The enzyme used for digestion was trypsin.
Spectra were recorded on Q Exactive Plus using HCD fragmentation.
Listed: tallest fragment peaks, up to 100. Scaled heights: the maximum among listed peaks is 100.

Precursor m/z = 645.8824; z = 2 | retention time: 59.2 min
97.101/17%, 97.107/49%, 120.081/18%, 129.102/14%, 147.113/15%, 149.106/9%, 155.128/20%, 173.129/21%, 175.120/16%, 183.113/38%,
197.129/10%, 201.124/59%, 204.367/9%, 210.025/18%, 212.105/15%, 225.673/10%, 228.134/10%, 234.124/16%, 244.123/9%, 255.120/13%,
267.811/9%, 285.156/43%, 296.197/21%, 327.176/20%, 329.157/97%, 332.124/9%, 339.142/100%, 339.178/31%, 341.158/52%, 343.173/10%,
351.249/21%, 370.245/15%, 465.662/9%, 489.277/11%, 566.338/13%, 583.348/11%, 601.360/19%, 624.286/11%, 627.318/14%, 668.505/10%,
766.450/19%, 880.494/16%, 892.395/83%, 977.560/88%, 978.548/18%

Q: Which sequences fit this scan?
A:
1. ISIPNSITNPVK[Label:13C(6)15N(2)] 0.99

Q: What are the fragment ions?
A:
* 977.560 = y9
* 201.124 = b2
* 183.113 = b2-18
* 351.249 = y3
* 173.129 = a2
* 296.197 = b3-18
* 155.128 = y1
* 766.450 = y7
* 880.494 = y8
* 566.338 = y5
* 489.277 = y9(2+)

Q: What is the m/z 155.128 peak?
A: The peak at m/z 155.128 comes from y1, that is, the last residue (K), charge 1+.

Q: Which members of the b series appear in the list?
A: b2.

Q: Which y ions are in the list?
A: y1, y3, y5, y7, y8 and y9.

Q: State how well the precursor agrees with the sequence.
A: The error is +5.3 ppm relative to the theoretical m/z of 645.8790.